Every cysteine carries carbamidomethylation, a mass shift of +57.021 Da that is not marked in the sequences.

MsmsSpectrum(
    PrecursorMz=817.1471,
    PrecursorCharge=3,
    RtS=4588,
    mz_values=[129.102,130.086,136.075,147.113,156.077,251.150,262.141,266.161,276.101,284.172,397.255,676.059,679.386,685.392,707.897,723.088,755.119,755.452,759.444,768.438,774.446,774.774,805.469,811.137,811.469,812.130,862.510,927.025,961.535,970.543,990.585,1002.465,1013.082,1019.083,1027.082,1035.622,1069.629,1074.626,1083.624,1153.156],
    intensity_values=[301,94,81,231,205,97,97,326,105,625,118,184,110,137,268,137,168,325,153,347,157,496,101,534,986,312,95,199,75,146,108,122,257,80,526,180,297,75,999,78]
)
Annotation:
mz,ion
147.11,y(1)
284.17,y(2)
397.26,y(3)
1035.62,y(9)
755.12,y(19)+++
707.90,b(12)++
862.51,b(15)++
927.03,b(16)++
970.54,b(17)++
1027.08,b(18)++
1083.62,b(19)++
129.10,y(1)-H2O
130.09,y(1)-NH3
266.16,y(2)-H2O
961.54,b(17)-H2O++
1074.63,b(19)-H2O++
811.14,precursor-H2O+++
811.47,precursor-NH3+++
251.15,int LH
136.08,immonium Y
755.45,y(19)+++ 13C
First choice: ADRVYRQLVANKPVLESLLHK (90%)
PTMs: none
Calculated monoisotopic mass: 2448.3965 Da
Mass error: +9.4 ppm
Intensity explained: 65%
Bonds covered: 8 of 20
Neutral mass: 2448.419 Da
Order not fixed by the main ion series: A1-D2, R3-K12, P13-L15

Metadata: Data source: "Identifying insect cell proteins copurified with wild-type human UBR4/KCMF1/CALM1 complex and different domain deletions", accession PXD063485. The sample derives from Trichoplusia ni. Complexes overexpressed in High Five cells, purified by HisTrap and size-exclusion chromatography; in-solution urea denaturation, DTT/IAA, digestion with trypsin, LysC or AspN (semi-specific N-terminal search); Orbitrap Exploris 480. Sample details: strain: High Five cells; material: purified recombinant human UBR4/KCMF1/CALM1 complex with copurified insect proteins; extract: HisTrap affinity and size-exclusion purification. The digestion used trypsin. Peptides were fragmented with HCD and the spectra were recorded on Orbitrap Exploris 480.